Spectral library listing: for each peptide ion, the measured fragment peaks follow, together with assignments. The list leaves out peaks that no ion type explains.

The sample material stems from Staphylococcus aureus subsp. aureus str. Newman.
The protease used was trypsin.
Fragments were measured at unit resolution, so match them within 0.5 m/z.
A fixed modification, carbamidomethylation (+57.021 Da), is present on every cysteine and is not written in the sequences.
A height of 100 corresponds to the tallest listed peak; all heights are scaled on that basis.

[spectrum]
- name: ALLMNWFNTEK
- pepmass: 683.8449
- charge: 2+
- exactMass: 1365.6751
mz|rel_int (%)|label
938.48|100.0|y7
591.76|79.6|y9^2+
1069.55|71.9|y8
638.28|65.8|y5
824.44|48.8|y6
1182.65|33.7|y9
674.74|26.8|parent-H2O^2+
583.07|26.8|y9-H2O^2+
491.26|26.1|y4
298.23|20.7|b3
526.43|16.1|y8-H2O^2+ or b5-NH3
712.39|15.7|b6-NH3
859.42|15.2|b7-NH3
729.48|13.6|b6
377.26|9.2|y3
648.41|8.7|y10^2+
429.21|8.1|b4
535.36|6.9|y8^2+
876.47|6.3|b7
1052.48|5.9|y8-NH3
543.36|5.8|b5
921.51|4.9|y7-NH3
474.32|4.6|y4-NH3
1165.66|4.5|y9-NH3
473.30|4.4|y4-H2O
1091.65|3.8|b9
359.17|3.4|y3-H2O
1220.65|3.4|b10
1074.54|3.3|b9-NH3
1051.58|3.1|y8-H2O
401.24|3.0|a4
990.59|2.8|b8
920.53|2.7|y7-H2O
276.17|2.3|y2
Chance of being right: 0.99

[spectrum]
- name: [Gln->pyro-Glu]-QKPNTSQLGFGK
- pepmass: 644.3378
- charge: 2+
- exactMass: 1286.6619
mz|rel_int (%)|label
1048.62|100.0|y10
635.22|48.4|parent-H2O^2+
524.87|42.5|y10^2+
1049.60|31.4|y10 M+1
736.47|20.9|y7
408.23|14.1|y4
837.50|12.9|y8
521.37|11.6|y5
579.79|8.7|y11-H2O^2+
1031.59|7.1|y10-NH3
951.65|6.4|y9
1084.60|6.3|b10
880.54|6.1|b8
1030.70|5.6|y10-H2O
1159.72|3.7|y11-NH3
1141.73|3.6|b11
937.55|3.0|b9
737.47|2.9|y7 M+1
767.45|2.8|b7
862.58|2.6|b8-H2O
718.49|2.3|y7-H2O
434.20|2.3|b4-NH3
351.23|2.1|y3
749.40|1.9|b7-H2O
952.65|1.9|y9 M+1
204.12|1.8|y2
Chance of being right: 0.99

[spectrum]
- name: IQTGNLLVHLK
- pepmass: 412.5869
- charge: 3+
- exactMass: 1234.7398
mz|rel_int (%)|label
497.86|100.0|y9^2+
496.36|32.1|y4
561.93|21.2|y10^2+
609.42|19.8|y5
242.09|10.3|b2 or y2-H2O
627.34|10.2|b6
397.25|6.2|y3
447.37|4.8|y8^2+
199.19|4.1|y3^2+
610.45|3.8|y5 M+1
225.18|3.8|b2-NH3
343.23|1.8|b3
260.20|1.7|y2
628.34|1.2|b6 M+1
Chance of being right: 0.99